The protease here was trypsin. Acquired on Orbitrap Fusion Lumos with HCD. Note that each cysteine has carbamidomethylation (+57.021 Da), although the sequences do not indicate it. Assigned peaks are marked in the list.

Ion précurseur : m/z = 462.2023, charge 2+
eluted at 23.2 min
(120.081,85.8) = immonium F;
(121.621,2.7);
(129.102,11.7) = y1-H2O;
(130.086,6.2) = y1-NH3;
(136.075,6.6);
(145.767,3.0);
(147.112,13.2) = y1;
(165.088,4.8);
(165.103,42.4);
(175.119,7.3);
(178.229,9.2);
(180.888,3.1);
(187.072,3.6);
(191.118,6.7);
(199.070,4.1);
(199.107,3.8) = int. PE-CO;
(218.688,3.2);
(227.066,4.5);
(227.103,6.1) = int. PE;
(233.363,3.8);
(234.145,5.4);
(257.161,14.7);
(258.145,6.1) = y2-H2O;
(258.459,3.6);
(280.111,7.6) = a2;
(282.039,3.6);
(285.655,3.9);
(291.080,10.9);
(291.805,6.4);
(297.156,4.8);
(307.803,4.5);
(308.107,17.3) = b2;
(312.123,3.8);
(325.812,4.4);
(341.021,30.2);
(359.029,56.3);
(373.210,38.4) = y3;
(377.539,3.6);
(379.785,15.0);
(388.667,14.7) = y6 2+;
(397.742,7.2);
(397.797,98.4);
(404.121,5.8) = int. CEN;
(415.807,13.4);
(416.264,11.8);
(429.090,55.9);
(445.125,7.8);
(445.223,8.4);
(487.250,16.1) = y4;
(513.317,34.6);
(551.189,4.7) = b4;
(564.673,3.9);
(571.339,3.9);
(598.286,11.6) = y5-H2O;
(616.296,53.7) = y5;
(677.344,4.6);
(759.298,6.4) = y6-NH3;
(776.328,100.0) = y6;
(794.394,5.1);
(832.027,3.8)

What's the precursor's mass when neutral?
Evaluating 2 × (m/z − 1.00728) gives 922.390 Da.

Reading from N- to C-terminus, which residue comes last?
Residue: lysine (K).

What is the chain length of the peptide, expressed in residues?
A total of 7 residues.

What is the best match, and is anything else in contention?
FCENPEK, probability 99%